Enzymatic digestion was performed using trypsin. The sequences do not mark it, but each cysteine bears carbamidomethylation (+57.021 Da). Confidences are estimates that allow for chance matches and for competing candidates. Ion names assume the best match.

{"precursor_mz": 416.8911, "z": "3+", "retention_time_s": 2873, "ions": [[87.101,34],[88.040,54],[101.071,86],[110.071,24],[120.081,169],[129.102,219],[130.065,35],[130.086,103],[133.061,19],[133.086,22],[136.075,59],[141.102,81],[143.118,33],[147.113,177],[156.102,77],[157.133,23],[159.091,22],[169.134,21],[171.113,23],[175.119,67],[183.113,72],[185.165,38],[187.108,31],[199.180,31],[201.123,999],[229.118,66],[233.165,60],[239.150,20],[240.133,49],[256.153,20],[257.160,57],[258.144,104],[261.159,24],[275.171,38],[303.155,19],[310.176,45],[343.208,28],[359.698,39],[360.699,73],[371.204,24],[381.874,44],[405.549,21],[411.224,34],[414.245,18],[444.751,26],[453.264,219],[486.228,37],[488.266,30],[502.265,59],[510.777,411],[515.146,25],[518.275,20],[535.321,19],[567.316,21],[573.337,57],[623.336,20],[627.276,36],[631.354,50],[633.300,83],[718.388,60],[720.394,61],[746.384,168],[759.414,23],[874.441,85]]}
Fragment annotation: 201.123 (a(2)) | 510.777 (y(8)(2+)) | 129.102 (y(1)-H2O) | 453.264 (y(7)(2+)) | 147.113 (y(1)) | 120.081 (imm. F) | 258.144 (y(2)-NH3) | 130.086 (y(1)-NH3) | 101.071 (imm. Q) | 229.118 (b(2)) | 233.165 (internal FI-CO) | 502.265 (y(8)-NH3(2+)) | 257.160 (y(2)-H2O) | 88.040 (a(1)) | 275.171 (y(2)) | 486.228 (internal DVRD) | 444.751 (y(7)-NH3(2+)) | 371.204 (internal DVR) | 261.159 (internal FI) | 567.316 (y(9)(2+)) | 518.275 (internal VRDF) | 535.321 (y(4))
Top hit: DIDVRDFIQK (prob. 99%)
Modified residues: none
Elemental formula: C55H89N15O18
Precursor mass error: +0.4 ppm
Explained intensity: 62%
Bonds covered: 6 of 9
Neutral mass: 1247.651 Da